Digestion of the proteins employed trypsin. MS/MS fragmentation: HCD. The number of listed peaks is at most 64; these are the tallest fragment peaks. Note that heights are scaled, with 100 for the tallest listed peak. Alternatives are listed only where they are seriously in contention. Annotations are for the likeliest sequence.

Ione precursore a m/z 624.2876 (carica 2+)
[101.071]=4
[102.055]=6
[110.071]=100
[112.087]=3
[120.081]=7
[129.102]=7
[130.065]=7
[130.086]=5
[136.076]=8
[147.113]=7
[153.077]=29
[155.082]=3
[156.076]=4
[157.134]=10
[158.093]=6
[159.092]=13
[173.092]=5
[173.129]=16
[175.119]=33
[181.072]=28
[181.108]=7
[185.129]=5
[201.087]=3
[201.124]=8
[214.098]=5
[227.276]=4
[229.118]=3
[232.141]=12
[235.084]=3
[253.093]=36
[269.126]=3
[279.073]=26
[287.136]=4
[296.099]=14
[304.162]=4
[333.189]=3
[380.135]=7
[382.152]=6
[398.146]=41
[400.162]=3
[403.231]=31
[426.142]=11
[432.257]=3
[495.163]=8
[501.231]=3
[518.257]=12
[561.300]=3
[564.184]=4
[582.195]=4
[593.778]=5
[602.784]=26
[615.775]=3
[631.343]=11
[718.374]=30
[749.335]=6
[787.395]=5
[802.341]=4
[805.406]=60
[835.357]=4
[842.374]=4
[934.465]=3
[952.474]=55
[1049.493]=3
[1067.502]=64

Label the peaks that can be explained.
175.119: y1
304.162: y2
403.231: y3
518.257: y4
631.343: y5
718.374: y6
805.406: y7
952.474: y8
1067.502: y9
181.072: b1
296.099: b2
158.093: y1-NH3
287.136: y2-NH3
501.231: y4-NH3
787.395: y7-H2O
934.465: y8-H2O
1049.493: y9-H2O
153.077: a1
615.775: precursor-NH3++
173.129: internal-SI-CO
201.124: internal-SI
229.118: internal-ID
102.055: imm(E)
110.071: imm(H)
112.087: imm(R-NH3)
120.081: imm(F)

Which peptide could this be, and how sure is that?
- [+43.0058]-HDFSSIDVER	90%